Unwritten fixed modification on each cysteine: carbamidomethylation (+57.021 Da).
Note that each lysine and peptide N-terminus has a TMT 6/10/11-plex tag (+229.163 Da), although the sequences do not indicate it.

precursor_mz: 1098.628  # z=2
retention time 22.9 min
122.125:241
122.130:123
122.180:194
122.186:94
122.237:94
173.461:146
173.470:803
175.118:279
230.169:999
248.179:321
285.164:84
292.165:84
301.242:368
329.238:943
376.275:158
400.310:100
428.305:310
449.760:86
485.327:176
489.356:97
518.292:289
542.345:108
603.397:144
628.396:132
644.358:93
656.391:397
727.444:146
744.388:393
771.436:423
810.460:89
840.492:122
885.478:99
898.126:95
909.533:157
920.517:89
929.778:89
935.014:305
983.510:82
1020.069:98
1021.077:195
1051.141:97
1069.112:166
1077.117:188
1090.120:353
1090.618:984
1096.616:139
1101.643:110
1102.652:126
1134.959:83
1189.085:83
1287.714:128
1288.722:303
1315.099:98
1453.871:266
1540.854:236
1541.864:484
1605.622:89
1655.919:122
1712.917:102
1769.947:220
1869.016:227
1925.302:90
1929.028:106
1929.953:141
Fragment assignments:
175.118 y1
518.292 y4
744.388 y6
1101.643 y7
1287.714 y8
644.358 y8++
1540.854 y11
329.238 b1
428.305 b2
485.327 b3
542.345 b4
656.391 b5
810.460 b7
909.533 b8
301.242 a1
400.310 a2
628.396 a5
1090.120 parent-NH3++
230.169 whole tag
1102.652 y7 isotope
ID: VVGGNPGVWKPELTER
Conf.: very strong, 99%
Mods: only the fixed ones
Elemental formula: C94[13C]8H164N24[15N]2O27
Theoretical neutral mass: 2195.2468 Da
Matched intensity: 41%
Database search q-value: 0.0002
Residues whose order the peaks leave open: P6-G7, P11-E12, L13-E15

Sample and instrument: The material is from Thermochaetoides thermophila. The sample: strain: CGMCC 3.17990; material: mycelium; medium: CCM medium; time: 3 days growth; temperature: 30, 50 and 55 °C mixed in one TMT set; fraction: 14. Digest: trypsin. MS2 spectra: HCD, acquired on Q Exactive Plus.